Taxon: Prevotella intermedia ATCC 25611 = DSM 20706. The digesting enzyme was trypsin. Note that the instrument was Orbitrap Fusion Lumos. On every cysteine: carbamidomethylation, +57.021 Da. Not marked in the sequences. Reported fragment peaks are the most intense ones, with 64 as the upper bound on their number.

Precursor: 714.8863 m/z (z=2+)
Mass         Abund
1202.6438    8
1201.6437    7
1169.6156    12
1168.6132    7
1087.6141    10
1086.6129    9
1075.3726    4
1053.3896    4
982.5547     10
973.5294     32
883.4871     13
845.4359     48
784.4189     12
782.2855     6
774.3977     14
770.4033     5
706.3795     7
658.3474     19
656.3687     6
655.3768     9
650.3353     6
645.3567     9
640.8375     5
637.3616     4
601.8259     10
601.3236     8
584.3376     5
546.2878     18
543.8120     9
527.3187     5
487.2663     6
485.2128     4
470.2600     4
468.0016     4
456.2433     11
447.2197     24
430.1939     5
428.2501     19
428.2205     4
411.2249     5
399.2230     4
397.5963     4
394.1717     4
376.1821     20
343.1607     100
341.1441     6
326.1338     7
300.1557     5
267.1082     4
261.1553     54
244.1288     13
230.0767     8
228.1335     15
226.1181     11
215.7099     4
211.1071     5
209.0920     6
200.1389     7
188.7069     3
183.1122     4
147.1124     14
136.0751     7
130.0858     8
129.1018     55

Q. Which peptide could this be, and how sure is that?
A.
- INDLKAEVVADNK (99%)

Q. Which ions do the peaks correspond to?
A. 129.1018 [y1-H2O]; 130.0858 [y1-NH3]; 147.1124 [y1]; 200.1389 [a2]; 211.1071 [b2-NH3]; 228.1335 [b2]; 230.0767 [internal ND]; 244.1288 [y2-NH3]; 261.1553 [y2]; 300.1557 [internal AEV]; 326.1338 [b3-NH3]; 343.1607 [b3]; 376.1821 [y3]; 399.2230 [internal AEVV]; 428.2501 [a4]; 430.1939 [y4-NH3]; 447.2197 [y4]; 456.2433 [b4]; 487.2663 [y9^2]; 543.8120 [y10^2]; 546.2878 [y5]; 584.3376 [b5]; 601.3236 [y11^2]; 601.8259 [y11^2+i]; 637.3616 [b6-H2O]; 645.3567 [y6]; 655.3768 [b6]; 658.3474 [y12^2]; 706.3795 [precursor-NH3^2]; 774.3977 [y7]; 784.4189 [b7]; 845.4359 [y8]; 883.4871 [b8]; 973.5294 [y9]; 982.5547 [b9]; 1086.6129 [y10]; 1087.6141 [y10+i]; 1168.6132 [b11]; 1201.6437 [y11]; 1202.6438 [y11+i]

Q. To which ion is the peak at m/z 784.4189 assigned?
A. Peak at m/z 784.4189, assigned b7: the first 7 residues (INDLKAE), charge 1+.

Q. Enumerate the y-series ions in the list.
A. y1, y2, y3, y4, y5, y6, y7, y8, y9, y10, y11 and y12.